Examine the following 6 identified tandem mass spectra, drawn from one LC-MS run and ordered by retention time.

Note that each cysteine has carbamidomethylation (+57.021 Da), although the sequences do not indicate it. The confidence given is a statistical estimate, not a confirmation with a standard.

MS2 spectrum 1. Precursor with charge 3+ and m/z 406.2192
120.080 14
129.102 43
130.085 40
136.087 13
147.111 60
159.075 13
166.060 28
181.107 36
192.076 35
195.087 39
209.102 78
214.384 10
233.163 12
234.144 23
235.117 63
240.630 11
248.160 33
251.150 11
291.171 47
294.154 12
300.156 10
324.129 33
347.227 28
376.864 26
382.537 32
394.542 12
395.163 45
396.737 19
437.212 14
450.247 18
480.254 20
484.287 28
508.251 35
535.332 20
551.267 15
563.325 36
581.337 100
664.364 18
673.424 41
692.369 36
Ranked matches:
  AHDALQPHISK | 0.99
PTMs: none
Fragment matches: y1-H2O 129.10; y1-NH3 130.09; y1 147.11; a2 181.11; b2 209.10; y2 234.14; internal PH 235.12; internal HI 251.15; y5^2 291.17; internal DAL 300.16; b3 324.13; y3 347.23; y10^3 382.54; b4 395.16; internal HDAL 437.21; a5 480.25; y4 484.29; b5 508.25; y5-H2O 563.33; y5 581.34; y6-NH3 692.37

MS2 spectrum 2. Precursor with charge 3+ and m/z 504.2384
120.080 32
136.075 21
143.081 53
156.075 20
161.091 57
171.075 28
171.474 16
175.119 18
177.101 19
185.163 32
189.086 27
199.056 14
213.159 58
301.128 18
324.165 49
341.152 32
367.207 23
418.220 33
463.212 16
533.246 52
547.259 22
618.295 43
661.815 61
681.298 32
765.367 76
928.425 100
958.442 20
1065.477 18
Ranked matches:
  STSGLHYFAEGWR | 0.99
PTMs: none
Fragment matches: imm. F 120.08; imm. Y 136.08; a2 161.09; b2-H2O 171.08; y1 175.12; b2 189.09; internal HY 301.13; y3 418.22; y8^2 533.25; y4 547.26; y5 618.30; y11^2 661.82; y6 765.37; y7 928.43; y8 1065.48

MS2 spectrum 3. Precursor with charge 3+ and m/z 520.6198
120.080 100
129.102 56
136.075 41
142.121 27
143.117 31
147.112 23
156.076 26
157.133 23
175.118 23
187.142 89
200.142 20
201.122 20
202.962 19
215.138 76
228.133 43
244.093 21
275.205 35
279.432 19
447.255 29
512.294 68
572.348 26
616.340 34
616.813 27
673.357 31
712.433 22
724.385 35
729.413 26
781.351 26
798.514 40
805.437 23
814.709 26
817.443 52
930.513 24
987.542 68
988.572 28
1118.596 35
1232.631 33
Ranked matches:
  ITLNMGLGEAIGDKK | 0.90
PTMs: none
Fragment matches: y1-H2O 129.10; y1 147.11; a2 187.14; b2 215.14; internal GLG 228.13; y2 275.21; y4 447.26; y12^2 616.81; y13^2 673.36; y8 817.44; y9 930.51; y10 987.54; y11 1118.60; y12 1232.63

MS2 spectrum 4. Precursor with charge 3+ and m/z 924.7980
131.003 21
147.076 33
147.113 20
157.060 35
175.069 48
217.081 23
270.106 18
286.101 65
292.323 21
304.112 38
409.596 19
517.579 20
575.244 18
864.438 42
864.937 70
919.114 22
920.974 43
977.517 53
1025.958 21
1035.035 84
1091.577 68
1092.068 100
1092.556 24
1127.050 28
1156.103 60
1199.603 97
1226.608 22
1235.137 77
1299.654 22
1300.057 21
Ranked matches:
  SSEASELDLLNERPFTQTDHEILK | 0.90
PTMs: none
Fragment matches: a2 147.08; y1 147.11; b2-H2O 157.06; b2 175.07; internal SE 217.08; b3-H2O 286.10; b3 304.11; y14^2 864.44; y14^2+i 864.94; p-NH3^3 919.11; y15^2 920.97; y16^2 977.52; y17^2 1035.04; y18^2 1091.58; y19^2 1156.10; y20^2 1199.60; y21-NH3^2 1226.61; y21^2 1235.14; y22^2 1299.65

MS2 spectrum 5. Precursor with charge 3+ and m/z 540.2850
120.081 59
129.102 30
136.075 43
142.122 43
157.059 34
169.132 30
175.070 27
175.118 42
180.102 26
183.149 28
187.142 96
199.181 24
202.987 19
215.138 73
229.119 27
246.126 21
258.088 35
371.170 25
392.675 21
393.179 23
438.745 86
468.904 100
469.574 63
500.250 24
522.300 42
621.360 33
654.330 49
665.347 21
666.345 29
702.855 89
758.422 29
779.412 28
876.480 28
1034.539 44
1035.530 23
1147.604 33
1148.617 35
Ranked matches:
  LTPCIFEHVYLAR | 0.99
PTMs: only the fixed ones
Fragment matches: imm. F 120.08; imm. Y 136.08; y1 175.12; a2 187.14; b2 215.14; internal PC 258.09; internal PCI 371.17; y11^3 468.90; y4 522.30; y5 621.36; y10^2 654.33; y11^2 702.86; y6 758.42; y8 1034.54; y9 1147.60; y9+i 1148.62

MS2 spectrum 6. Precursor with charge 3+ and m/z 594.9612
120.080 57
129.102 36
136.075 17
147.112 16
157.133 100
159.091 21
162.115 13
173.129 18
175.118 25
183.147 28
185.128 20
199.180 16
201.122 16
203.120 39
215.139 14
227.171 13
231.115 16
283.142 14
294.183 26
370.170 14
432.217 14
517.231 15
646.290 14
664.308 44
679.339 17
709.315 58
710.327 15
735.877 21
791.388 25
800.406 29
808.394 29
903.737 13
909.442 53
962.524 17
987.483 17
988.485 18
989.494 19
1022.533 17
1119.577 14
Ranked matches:
  PGQSFFPLTVNYQER | 0.90
PTMs: none
Fragment matches: imm. F 120.08; imm. Y 136.08; y1 175.12; b3 283.14; b4 370.17; y3 432.22; b5 517.23; b6-H2O 646.29; b6 664.31; y5 709.32; y6 808.39; y7 909.44; y8 1022.53; y9 1119.58

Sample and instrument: Protein digestion was performed with trypsin. Precursors were fragmented using HCD; instrument: Orbitrap Exploris 480.